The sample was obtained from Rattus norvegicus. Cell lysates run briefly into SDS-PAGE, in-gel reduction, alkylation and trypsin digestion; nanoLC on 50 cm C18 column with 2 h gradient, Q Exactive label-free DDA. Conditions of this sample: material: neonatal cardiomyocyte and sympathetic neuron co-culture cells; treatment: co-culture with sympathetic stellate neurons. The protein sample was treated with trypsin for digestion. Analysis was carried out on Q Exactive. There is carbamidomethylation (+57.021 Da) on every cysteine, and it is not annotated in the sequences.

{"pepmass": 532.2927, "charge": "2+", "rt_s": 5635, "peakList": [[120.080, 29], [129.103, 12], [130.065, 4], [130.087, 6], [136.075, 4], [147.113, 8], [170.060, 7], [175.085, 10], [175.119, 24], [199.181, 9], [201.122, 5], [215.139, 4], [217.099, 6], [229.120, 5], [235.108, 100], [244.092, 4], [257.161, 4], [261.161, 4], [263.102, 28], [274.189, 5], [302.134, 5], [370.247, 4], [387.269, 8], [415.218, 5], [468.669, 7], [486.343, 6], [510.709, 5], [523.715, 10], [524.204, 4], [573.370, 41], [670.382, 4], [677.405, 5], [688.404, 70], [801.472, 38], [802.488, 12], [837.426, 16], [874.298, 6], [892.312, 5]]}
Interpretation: DFIDSVLVR
Confidence: confident, 99%
Calculated mass: 1062.5710 Da; Matched intensity: 73%; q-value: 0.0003; From protein: Target of myb1 like 2 membrane trafficking protein (Tom1l2, A0A8I5ZP70); Position in protein: 93-101; Species: Rattus norvegicus; Measured neutral mass: 1062.571 Da; Order not shown by the fragments: D1-F2
Annotation: 120.080 -> Imm-F; 175.119 -> y1; 201.122 -> internal ID-CO; 229.120 -> internal ID; 235.108 -> a2; 257.161 -> y2-NH3; 261.161 -> internal FI; 263.102 -> b2; 274.189 -> y2; 302.134 -> internal DSV; 370.247 -> y3-NH3; 387.269 -> y3; 415.218 -> internal IDSV; 486.343 -> y4; 573.370 -> y5; 670.382 -> y6-H2O; 688.404 -> y6; 801.472 -> y7